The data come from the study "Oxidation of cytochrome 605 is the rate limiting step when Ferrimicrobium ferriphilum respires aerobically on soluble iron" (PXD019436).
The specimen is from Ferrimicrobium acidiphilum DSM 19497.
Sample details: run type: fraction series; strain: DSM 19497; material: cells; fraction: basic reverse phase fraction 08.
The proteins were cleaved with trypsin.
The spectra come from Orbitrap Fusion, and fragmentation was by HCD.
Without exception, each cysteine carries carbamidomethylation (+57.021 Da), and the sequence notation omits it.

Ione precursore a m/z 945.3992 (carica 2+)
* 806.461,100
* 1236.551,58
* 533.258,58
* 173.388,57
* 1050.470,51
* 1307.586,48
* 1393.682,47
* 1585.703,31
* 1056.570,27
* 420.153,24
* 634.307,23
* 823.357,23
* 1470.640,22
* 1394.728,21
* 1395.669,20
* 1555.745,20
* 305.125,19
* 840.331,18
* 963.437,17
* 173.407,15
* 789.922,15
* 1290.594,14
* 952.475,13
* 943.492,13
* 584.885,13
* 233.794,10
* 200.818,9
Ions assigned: 533.258 [y5], 634.307 [y6], 963.437 [y9], 1050.470 [y10], 1236.551 [y11], 1307.586 [y12], 1470.640 [y13], 305.125 [b2], 420.153 [b3], 840.331 [b6]
Sequences that fit:
- NW[Trp->Kynurenin]DYAWSNSQTPSDSK, 0.90
Monoisotopic mass: 1888.7864 Da | Mass error: -1.3 ppm | Matched intensity: 43% | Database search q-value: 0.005 | Source protein: Putative ABC transporter-binding protein (FEAC_27220, A0A0D8FQH5) | Taxon: Ferrimicrobium acidiphilum | Precursor neutral mass: 1888.784 Da | Residues whose order the peaks leave open: N1-W2, N8-Q10, P12-K16